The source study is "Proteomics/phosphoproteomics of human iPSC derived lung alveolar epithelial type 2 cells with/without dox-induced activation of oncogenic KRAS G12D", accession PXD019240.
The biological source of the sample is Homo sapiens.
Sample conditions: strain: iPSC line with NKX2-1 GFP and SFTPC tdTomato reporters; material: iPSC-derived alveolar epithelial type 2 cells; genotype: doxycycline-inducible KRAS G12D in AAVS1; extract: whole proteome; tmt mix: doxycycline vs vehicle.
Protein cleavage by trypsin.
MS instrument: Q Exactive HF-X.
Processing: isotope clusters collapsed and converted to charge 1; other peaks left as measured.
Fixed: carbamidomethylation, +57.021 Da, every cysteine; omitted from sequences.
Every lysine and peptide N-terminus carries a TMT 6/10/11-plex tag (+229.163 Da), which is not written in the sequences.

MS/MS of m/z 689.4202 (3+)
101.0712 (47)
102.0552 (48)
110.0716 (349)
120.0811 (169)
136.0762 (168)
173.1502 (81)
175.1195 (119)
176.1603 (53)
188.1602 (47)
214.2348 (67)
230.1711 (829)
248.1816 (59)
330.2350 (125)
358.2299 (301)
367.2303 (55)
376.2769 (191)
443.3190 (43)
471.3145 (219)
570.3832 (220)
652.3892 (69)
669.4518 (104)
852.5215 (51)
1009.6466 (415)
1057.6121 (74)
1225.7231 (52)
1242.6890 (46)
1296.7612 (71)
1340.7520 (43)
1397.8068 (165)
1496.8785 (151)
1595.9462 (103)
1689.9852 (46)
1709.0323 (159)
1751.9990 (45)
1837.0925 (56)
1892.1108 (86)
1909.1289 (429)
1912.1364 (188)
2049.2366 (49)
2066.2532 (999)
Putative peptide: QLVVTATDKFEK
Reliability: very high
Mods: only the fixed ones; Matched intensity: 69%; Cleavages seen: 9 of 11; From protein: Rho GTPase-activating protein 5 (ARHGAP5, Q13017); Position in protein: 267-278; Species: Homo sapiens; Observed mass: 2065.239 Da; Order not fixed by the main ion series: T7-D8, F10-E11
Ion assignments: 101.0712 -> Imm-Q, 102.0552 -> Imm-E, 120.0811 -> Imm-F, 230.1711 -> intact tag, 330.2350 -> a1, 358.2299 -> b1, 376.2769 -> y1, 443.3190 -> a2, 471.3145 -> b2, 570.3832 -> b3, 652.3892 -> y3, 669.4518 -> b4, 1009.6466 -> y4, 1057.6121 -> b8, 1225.7231 -> y6, 1296.7612 -> y7, 1397.8068 -> y8, 1496.8785 -> y9, 1595.9462 -> y10, 1709.0323 -> y11, 2066.2532 -> precursor